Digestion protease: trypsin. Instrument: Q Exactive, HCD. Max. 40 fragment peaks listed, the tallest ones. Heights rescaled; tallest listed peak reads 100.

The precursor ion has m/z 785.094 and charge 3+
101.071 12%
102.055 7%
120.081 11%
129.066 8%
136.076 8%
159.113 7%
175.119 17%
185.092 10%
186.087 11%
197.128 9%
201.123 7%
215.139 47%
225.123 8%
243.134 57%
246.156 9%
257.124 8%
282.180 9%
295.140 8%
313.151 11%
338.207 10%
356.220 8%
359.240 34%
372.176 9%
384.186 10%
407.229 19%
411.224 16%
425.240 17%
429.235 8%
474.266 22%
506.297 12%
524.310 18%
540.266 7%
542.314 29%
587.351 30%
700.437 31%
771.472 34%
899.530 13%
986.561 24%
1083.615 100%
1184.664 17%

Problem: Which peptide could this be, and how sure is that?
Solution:
1. ELISVLEEAGQTPSQALLDLAR (very high)

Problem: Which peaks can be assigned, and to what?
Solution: 1083.615: y10, 243.134: b2, 215.139: a2, 771.472: y7, 359.240: y3, 700.437: y6, 587.351: y5, 542.314: b5, 986.561: y9, 474.266: y4, 524.310: b5-H2O, 425.240: b4-H2O, 1184.664: y11, 175.119: y1, 899.530: y8, 101.071: imm(Q), 313.151: internal PSQ, 186.087: internal GQ, 338.207: b3-H2O, 384.186: internal GQTP, 185.092: internal PS, 372.176: internal LEE, 246.156: y2, 295.140: internal PSQ-H2O, 429.235: internal SVLE, 225.123: b2-H2O, 129.066: internal AG, 356.220: b3, 257.124: internal AGQ, 102.055: a1, 201.123: internal IS

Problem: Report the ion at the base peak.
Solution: m/z 1083.615 is identified as y10, representing the last 10 residues (PSQALLDLAR), charge 1+.

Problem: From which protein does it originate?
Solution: RNA helicase (mahe, Q9W3M7), residues 605 to 626.